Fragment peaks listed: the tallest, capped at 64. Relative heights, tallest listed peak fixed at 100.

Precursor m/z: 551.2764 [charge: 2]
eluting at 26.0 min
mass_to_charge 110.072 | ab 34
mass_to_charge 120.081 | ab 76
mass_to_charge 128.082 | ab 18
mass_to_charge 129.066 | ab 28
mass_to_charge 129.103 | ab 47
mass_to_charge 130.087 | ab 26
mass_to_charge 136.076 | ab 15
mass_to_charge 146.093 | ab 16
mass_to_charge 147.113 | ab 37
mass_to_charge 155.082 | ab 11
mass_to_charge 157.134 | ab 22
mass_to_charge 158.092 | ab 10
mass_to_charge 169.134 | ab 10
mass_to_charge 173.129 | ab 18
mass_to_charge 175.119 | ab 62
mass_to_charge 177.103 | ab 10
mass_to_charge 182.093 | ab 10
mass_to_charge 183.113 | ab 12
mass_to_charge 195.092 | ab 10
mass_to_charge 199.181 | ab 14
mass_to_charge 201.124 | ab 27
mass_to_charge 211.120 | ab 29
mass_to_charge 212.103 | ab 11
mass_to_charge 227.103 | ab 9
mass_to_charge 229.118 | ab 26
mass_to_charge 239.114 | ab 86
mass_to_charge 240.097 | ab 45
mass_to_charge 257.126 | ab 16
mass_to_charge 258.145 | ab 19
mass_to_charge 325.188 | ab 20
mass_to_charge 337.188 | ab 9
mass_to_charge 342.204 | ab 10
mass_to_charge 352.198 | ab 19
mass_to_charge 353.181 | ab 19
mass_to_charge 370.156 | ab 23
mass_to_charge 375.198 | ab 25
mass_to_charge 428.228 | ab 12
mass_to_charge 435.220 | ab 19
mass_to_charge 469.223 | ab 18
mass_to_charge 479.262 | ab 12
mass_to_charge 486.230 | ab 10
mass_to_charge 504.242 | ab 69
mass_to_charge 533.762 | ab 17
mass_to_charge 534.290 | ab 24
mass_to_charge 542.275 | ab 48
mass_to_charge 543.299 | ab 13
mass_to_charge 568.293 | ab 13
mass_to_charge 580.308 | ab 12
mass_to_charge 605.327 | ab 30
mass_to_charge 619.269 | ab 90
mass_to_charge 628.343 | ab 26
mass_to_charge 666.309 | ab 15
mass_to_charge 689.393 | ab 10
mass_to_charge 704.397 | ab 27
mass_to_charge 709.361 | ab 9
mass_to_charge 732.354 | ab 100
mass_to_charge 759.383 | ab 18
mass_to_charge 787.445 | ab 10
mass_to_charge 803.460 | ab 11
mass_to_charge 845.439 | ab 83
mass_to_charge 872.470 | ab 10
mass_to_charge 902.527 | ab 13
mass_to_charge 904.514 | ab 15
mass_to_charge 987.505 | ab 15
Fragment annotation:
175.119,y(1)
375.198,y(3)
504.242,y(4)
619.269,y(5)
732.354,y(6)
845.439,y(7)
257.126,b(2)
158.092,y(1)-NH3
486.230,y(4)-H2O
239.114,b(2)-H2O
240.097,b(2)-NH3
352.198,b(3)-H2O
353.181,b(3)-NH3
580.308,b(5)-H2O
542.275,precursor-H2O^2+
201.124,internal LD-CO
229.118,internal LD
342.204,internal ILD
Likeliest peptide: QQILDEAER
Reliability: 90%
Mods: none; Monoisotopic mass: 1100.5462 Da; Precursor error: -7.2 ppm; Backbone bonds with an ion: 6 of 8; Protein: T-complex protein 1 subunit beta (CCT2, P78371); Residues: 380-388; Species: Homo sapiens; Precursor neutral mass: 1100.538 Da; Specificity: one end was not made by the enzyme; Order taken from the database: A7-E8

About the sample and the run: The sample was obtained from Homo sapiens. Sample details: strain: HEK293T; material: cells; treatment: bait: NME4. Protease for the digest: trypsin. Spectra were recorded on Q Exactive HF using HCD fragmentation.